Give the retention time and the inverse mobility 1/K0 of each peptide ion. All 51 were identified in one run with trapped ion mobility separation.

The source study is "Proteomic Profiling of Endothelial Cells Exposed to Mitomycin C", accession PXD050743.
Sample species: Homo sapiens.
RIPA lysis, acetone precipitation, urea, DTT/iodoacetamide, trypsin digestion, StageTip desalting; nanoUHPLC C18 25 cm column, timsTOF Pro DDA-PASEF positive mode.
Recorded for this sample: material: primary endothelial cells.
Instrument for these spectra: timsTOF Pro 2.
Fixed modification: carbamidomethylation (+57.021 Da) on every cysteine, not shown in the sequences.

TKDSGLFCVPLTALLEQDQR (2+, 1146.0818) RT 58.9 min; 1/K0 = 1.247
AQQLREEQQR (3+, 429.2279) RT 5.9 min; 1/K0 = 0.712
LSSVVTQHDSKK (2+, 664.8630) RT 6.8 min; 1/K0 = 0.976
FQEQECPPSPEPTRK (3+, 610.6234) RT 11.4 min; 1/K0 = 0.808
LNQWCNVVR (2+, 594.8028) RT 22.7 min; 1/K0 = 0.895
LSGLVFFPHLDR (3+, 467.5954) RT 51.4 min; 1/K0 = 0.792
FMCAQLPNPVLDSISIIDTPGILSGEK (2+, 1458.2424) RT 62.9 min; 1/K0 = 1.421
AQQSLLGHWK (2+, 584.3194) RT 21.1 min; 1/K0 = 0.930
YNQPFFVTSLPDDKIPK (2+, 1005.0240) RT 45.6 min; 1/K0 = 1.172
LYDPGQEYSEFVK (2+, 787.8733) RT 35.1 min; 1/K0 = 1.028
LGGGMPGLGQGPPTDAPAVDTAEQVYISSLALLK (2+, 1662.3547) RT 62.9 min; 1/K0 = 1.503
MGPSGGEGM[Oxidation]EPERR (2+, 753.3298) RT 7.1 min; 1/K0 = 0.979
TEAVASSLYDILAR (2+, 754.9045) RT 53.4 min; 1/K0 = 1.024
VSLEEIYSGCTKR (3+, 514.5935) RT 26.2 min; 1/K0 = 0.803
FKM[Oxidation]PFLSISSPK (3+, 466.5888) RT 32.5 min; 1/K0 = 0.771
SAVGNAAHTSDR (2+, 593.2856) RT 5.7 min; 1/K0 = 0.943
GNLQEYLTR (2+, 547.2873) RT 24.1 min; 1/K0 = 0.865
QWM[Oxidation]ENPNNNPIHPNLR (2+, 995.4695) RT 21.9 min; 1/K0 = 1.146
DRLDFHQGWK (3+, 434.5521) RT 18.5 min; 1/K0 = 0.733
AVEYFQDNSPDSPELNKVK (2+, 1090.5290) RT 25.5 min; 1/K0 = 1.222
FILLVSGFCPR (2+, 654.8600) RT 55.5 min; 1/K0 = 0.954
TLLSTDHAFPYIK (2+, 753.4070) RT 39.1 min; 1/K0 = 1.043
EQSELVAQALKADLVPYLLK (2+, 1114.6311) RT 60.0 min; 1/K0 = 1.341
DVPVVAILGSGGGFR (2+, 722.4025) RT 55.3 min; 1/K0 = 1.054
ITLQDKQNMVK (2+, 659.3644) RT 13.8 min; 1/K0 = 0.968
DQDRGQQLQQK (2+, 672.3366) RT 5.9 min; 1/K0 = 0.946
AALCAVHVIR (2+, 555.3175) RT 19.6 min; 1/K0 = 0.919
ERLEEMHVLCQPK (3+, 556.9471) RT 19.1 min; 1/K0 = 0.847
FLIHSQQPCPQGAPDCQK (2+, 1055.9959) RT 17.5 min; 1/K0 = 1.151
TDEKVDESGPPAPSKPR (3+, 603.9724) RT 8.4 min; 1/K0 = 0.843
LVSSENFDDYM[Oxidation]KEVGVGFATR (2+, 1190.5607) RT 38.5 min; 1/K0 = 1.254
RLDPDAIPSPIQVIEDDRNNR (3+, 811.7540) RT 46.4 min; 1/K0 = 1.007
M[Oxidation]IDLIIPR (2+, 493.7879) RT 39.8 min; 1/K0 = 0.832
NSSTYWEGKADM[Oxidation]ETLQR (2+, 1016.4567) RT 18.5 min; 1/K0 = 1.256
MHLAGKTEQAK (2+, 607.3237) RT 6.2 min; 1/K0 = 0.949
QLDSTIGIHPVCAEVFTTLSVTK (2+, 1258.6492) RT 53.1 min; 1/K0 = 1.331
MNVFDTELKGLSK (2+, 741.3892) RT 37.5 min; 1/K0 = 1.056
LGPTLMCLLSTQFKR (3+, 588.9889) RT 55.8 min; 1/K0 = 0.841
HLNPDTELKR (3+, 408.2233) RT 9.0 min; 1/K0 = 0.719
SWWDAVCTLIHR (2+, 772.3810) RT 59.0 min; 1/K0 = 1.019
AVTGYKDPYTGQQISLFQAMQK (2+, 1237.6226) RT 43.9 min; 1/K0 = 1.298
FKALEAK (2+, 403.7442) RT 9.4 min; 1/K0 = 0.757
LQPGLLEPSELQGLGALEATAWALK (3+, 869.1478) RT 62.5 min; 1/K0 = 1.117
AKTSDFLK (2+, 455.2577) RT 11.3 min; 1/K0 = 0.805
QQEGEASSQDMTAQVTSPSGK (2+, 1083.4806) RT 14.2 min; 1/K0 = 1.163
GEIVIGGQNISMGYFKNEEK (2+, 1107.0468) RT 40.0 min; 1/K0 = 1.248
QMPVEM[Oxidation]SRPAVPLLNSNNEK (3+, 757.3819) RT 31.0 min; 1/K0 = 0.907
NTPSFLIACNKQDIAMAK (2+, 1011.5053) RT 33.9 min; 1/K0 = 1.268
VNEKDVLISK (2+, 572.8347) RT 13.4 min; 1/K0 = 0.906
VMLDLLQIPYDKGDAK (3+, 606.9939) RT 52.2 min; 1/K0 = 0.881
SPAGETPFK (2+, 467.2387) RT 12.9 min; 1/K0 = 0.796